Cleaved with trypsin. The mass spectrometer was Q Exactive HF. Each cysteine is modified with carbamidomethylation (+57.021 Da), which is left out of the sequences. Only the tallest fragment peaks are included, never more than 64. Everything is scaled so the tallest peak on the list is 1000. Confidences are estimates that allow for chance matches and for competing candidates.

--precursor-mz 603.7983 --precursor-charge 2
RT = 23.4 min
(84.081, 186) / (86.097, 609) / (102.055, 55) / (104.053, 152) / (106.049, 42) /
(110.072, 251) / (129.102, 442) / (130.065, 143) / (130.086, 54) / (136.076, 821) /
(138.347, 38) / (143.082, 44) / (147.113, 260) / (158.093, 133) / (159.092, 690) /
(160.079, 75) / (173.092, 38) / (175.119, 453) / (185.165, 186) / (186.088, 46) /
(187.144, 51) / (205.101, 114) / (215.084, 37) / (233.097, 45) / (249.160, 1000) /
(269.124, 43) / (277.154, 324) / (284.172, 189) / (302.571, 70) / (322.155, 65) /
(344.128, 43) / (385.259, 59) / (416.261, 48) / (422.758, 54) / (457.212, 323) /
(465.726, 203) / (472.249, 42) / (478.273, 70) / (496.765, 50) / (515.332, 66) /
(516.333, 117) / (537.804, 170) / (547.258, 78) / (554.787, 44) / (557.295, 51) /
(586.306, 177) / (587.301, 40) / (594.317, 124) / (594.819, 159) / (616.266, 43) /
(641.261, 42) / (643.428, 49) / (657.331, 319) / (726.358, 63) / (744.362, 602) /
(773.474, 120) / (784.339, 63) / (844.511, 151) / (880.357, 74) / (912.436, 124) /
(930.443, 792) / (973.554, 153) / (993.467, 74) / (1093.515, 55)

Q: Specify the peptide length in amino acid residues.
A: Number of residues: 10.

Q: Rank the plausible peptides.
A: LYWSANSTHK 99%

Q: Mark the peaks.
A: immonium K-NH3 at 84.08; immonium L/I at 86.10; immonium H at 110.07; y1-H2O at 129.10; y1-NH3 at 130.09; immonium Y at 136.08; y1 at 147.11; int AN-CO at 158.09; immonium W at 159.09; int AN at 186.09; a2 at 249.16; b2 at 277.15; y2 at 284.17; y8-NH3^2+ at 457.21; y8^2+ at 465.73; y4 at 472.25; y9^2+ at 547.26; y6 at 657.33; y7-H2O at 726.36; y7 at 744.36; y8-H2O at 912.44; y8 at 930.44; y9 at 1093.52

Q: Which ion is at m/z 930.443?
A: Peak at m/z 930.443, assigned y8: the last 8 residues (WSANSTHK), charge 1+.

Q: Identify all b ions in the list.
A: b2.